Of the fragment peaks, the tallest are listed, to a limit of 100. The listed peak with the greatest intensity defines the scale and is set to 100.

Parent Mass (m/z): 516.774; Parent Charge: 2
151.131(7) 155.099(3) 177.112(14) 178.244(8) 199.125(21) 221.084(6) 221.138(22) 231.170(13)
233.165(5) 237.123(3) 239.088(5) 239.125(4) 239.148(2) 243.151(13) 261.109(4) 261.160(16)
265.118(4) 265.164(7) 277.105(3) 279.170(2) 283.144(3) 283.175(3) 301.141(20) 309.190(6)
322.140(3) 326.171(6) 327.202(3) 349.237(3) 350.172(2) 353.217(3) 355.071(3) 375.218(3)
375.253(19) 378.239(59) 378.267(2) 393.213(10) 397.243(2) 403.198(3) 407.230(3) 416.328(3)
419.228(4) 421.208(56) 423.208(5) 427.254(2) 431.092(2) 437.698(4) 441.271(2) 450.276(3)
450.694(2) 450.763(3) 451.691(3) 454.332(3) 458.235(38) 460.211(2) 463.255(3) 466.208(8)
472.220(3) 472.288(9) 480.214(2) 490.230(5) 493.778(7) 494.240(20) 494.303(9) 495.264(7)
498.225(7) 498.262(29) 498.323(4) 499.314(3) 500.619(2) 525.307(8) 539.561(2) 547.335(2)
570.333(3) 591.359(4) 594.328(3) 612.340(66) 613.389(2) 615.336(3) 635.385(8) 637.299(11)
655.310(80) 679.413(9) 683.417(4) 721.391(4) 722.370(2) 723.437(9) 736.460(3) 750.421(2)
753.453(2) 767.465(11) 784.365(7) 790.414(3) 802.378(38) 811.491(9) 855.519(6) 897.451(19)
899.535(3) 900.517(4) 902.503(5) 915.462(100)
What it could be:
1. TYGVSFFLV: 99%
Molecular formula: C52H73N9O13; Bonds covered: 7 of 8; Precursor neutral mass: 1031.533 Da; Order not fixed by the main ion series: T1-Y2
Peak identities:
231.170,y2
233.165,internal FL-CO
237.123,a2
261.160,internal FL
265.118,b2
322.140,b3
378.239,y3
393.213,a4
403.198,b4-H2O
421.208,b4
490.230,b5-H2O
495.264,internal SFFL
525.307,y4
594.328,y5-H2O
612.340,y5
637.299,b6-H2O
655.310,b6
750.421,y7-H2O
784.365,b7-H2O
802.378,b7
897.451,b8-H2O
915.462,b8

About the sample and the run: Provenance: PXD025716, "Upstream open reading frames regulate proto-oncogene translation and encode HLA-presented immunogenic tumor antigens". Organism(s): Homo sapiens. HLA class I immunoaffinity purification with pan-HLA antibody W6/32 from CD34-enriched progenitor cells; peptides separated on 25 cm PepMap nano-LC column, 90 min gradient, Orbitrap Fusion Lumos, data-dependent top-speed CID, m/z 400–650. The spectra come from peptides that were not subjected to protease digestion. Fragmentation mode: CID.